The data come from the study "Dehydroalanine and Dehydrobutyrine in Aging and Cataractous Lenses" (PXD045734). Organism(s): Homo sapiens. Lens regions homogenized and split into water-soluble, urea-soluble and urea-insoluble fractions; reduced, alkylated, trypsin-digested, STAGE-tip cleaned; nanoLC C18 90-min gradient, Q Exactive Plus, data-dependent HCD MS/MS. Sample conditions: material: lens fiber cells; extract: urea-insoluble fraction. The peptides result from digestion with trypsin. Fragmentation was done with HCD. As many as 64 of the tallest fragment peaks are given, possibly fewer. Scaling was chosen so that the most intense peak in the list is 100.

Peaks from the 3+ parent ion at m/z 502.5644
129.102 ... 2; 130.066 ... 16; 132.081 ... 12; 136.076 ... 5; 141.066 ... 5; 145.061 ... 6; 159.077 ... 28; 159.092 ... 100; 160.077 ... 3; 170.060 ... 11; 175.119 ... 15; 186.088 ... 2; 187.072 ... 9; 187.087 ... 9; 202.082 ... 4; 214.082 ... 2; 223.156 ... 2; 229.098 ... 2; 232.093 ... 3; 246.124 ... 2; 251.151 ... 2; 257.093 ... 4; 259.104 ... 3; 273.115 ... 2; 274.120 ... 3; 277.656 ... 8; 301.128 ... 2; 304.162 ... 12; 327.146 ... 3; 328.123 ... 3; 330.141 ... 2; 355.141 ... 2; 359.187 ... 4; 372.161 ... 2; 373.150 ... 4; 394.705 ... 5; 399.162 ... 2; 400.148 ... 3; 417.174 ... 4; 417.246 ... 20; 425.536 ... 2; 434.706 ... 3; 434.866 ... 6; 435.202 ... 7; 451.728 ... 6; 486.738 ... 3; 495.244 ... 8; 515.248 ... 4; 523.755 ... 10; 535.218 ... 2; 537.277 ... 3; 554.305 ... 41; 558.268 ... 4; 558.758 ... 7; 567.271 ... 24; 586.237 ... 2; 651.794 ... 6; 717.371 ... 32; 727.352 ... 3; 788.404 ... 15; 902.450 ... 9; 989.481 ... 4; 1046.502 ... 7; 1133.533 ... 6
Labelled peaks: 175.12 is y(1) | 304.16 is y(2) | 417.25 is y(3) | 554.31 is y(4) | 277.66 is y(4)++ | 717.37 is y(5) | 359.19 is y(5)++ | 788.40 is y(6) | 394.71 is y(6)++ | 902.45 is y(7) | 451.73 is y(7)++ | 989.48 is y(8) | 495.24 is y(8)++ | 1046.50 is y(9) | 523.76 is y(9)++ | 1133.53 is y(10) | 567.27 is y(10)++ | 187.07 is b(2) | 373.15 is b(3) | 537.28 is y(4)-NH3 | 558.27 is y(10)-H2O++ | 558.76 is y(10)-NH3++ | 651.79 is y(11)-NH3++ | 355.14 is b(3)-H2O | 159.08 is a(2) | 145.06 is internal SG | 186.09 is internal NA | 202.08 is internal SN | 214.08 is internal SGS-H2O | 223.16 is internal HI-CO | 232.09 is internal SGS | 246.12 is internal WS-CO | 251.15 is internal HI | 259.10 is internal GSN | 274.12 is internal WS | 301.13 is internal YH | 330.14 is internal GSNA | 136.08 is imm Y | 159.09 is imm W
First choice: DAWSGSNAYHIER
Reliability: 99%
Could also be: none
Mods: none
Elemental formula: C65H92N20O22
Calculated monoisotopic mass: 1504.6695 Da
Share of listed intensity explained: 79%
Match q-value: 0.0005
From protein: Beta-crystallin A3 (CRYBA1, P05813)
Protein positions: 97-109
Species: Homo sapiens
Neutral mass: 1504.671 Da
Specificity: one end was not made by the enzyme
Order taken from the database: D1-A2